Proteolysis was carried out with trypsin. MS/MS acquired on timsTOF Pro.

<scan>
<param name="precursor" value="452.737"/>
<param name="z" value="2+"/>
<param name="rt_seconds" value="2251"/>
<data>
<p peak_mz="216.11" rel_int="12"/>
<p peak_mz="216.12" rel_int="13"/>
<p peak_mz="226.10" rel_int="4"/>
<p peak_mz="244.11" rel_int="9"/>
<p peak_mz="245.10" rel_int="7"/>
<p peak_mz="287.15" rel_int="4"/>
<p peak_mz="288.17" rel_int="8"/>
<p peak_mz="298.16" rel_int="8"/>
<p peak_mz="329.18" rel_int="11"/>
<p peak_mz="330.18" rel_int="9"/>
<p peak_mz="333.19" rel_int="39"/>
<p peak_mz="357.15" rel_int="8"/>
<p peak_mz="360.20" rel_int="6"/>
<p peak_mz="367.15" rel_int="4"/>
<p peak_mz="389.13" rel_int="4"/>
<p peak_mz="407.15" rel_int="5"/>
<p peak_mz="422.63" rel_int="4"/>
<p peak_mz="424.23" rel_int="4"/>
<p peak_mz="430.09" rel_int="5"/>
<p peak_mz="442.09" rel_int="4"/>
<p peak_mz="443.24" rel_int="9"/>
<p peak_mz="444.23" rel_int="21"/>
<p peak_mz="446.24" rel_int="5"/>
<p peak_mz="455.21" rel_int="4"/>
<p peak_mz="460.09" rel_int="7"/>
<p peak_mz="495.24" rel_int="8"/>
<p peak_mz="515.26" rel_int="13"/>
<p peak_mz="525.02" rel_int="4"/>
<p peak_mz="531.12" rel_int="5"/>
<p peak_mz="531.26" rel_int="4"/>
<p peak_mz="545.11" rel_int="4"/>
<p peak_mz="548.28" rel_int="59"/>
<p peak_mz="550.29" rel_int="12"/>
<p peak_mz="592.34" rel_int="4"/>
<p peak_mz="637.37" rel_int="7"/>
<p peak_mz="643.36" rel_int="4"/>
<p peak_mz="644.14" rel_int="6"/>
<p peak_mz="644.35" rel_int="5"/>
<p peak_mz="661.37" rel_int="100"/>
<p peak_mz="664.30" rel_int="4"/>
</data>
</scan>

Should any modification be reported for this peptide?
No modifications to list.

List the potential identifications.
GWISQWK
Reliability: 98%

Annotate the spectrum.
216.11: a2; 226.10: b2-H2O; 244.11: b2; 329.18: int. ISQ; 333.19: y2; 424.23: y6(2+); 443.24: y3-H2O; 444.23: b4; 515.26: int. WISQ; 531.26: y4-NH3; 548.28: y4; 643.36: y5-H2O; 661.37: y5